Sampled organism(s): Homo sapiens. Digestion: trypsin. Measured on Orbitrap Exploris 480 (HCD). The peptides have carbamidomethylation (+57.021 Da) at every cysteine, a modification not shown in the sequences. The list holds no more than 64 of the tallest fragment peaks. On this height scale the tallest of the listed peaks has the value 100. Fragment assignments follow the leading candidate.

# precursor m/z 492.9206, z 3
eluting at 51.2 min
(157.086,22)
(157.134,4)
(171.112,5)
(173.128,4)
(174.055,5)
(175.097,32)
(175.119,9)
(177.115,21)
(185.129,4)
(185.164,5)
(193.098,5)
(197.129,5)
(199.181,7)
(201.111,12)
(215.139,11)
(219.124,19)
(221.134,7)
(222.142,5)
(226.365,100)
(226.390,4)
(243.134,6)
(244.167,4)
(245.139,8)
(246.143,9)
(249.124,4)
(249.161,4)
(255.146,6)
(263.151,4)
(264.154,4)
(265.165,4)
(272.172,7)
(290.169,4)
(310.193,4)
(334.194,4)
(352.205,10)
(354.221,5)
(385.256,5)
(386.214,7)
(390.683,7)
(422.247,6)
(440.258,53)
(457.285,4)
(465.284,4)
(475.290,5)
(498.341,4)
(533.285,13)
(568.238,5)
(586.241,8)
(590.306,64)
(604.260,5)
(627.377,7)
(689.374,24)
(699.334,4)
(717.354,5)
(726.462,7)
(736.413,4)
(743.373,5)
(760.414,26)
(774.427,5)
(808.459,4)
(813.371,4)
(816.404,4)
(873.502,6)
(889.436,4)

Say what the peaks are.
175.119: y1+; 255.146: y2-NH3+; 272.172: y2+; 386.214: y3+; 533.285: y4+; 586.241: b6-H2O+; 590.306: y5+; 604.260: b6+; 689.374: y6+; 699.334: b7-H2O+; 717.354: b7+; 760.414: y7+; 873.502: y8+

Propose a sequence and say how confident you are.
1. STNDSVLAVGFNPR (99%)

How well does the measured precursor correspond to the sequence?
+2.1 ppm, based on a calculated m/z of 492.9196.

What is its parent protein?
Echinoderm microtubule-associated protein-like 3 (EML3, Q32P44), residues 403 to 416.